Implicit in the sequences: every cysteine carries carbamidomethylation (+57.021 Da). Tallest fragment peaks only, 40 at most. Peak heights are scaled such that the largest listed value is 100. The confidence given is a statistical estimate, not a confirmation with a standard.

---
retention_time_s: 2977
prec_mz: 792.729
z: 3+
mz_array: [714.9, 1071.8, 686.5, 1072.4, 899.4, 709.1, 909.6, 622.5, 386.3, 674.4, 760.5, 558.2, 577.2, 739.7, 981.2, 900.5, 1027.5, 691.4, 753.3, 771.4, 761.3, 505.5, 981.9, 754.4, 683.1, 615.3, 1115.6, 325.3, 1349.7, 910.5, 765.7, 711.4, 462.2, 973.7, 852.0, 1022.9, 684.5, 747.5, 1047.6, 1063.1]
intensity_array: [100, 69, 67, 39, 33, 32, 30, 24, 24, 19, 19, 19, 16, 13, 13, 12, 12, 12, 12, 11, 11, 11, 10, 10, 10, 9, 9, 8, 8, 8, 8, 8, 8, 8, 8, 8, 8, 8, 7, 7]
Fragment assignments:
462.2	y3 +TWR
577.2	y4 +D
674.4	y5 +P
771.4	y6 +P
386.3	y6 2+
899.4	y7 +Q
1027.5	y8 +Q
909.6	y15 2+
973.7	y16 2+ +Q
1022.9	y17 2+ +V
1071.8	y18 2+ +P
714.9	y18 3+
1349.7	b12
753.3	y6-H2O
739.7	b13 2+ or y12-H2O 2+
Possible identities:
#1 AYPVQPHSLNELQQPPDTWR 99%
Chemical formula: C107H158N30O32 | Intensity explained: 50% | Protein's organism: Trypanosoma cruzi | Stretches of unproven order: A1-Y2, P6-L12, T18-R20

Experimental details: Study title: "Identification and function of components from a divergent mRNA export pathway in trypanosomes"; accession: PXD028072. Derived from Trypanosoma cruzi Dm28c. Sample details: strain: Dm28c; genotype: wild type. Protein digestion was performed with trypsin. The data come from LTQ Orbitrap XL ETD. Low-resolution MS/MS; allow 0.5 m/z on fragment masses.